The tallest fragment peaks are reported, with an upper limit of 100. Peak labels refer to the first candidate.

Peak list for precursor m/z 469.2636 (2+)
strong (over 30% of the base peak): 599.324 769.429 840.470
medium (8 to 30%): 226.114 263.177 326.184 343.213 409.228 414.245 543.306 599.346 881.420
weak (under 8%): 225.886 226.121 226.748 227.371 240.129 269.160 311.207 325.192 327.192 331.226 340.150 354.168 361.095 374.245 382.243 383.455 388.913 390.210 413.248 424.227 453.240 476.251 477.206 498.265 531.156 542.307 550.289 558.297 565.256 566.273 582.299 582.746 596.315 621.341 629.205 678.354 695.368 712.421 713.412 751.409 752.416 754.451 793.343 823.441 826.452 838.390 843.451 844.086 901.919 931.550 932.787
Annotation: 226.121 b3 | 326.184 y3-NH3 | 343.213 y3 | 414.245 y4 | 542.307 y5 | 582.299 y6-NH3 | 599.324 y6 | 712.421 y7 | 752.416 y8-NH3 | 769.429 y8 | 823.441 y9-NH3 | 840.470 y9
Interpretation: PAGLGQAPAR, probability 0.99
Modifications: none
Elemental formula: C40H68N14O12
Calculated mass: 936.5141 Da
Precursor error: -1.6 ppm
Intensity explained: 60%
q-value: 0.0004
From protein: Acetyl-CoA acetyltransferase (CCNA_00938, A0A0H3C4Z7)
Position in protein: 61-70
Taxon: Caulobacter vibrioides

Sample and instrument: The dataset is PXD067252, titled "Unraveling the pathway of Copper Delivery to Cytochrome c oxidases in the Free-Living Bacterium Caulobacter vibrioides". Taxonomy: Caulobacter vibrioides NA1000. Experimental condition: strain: NA1000; material: whole cells. The peptides come from proteins digested with trypsin. Spectra were acquired on timsTOF Pro.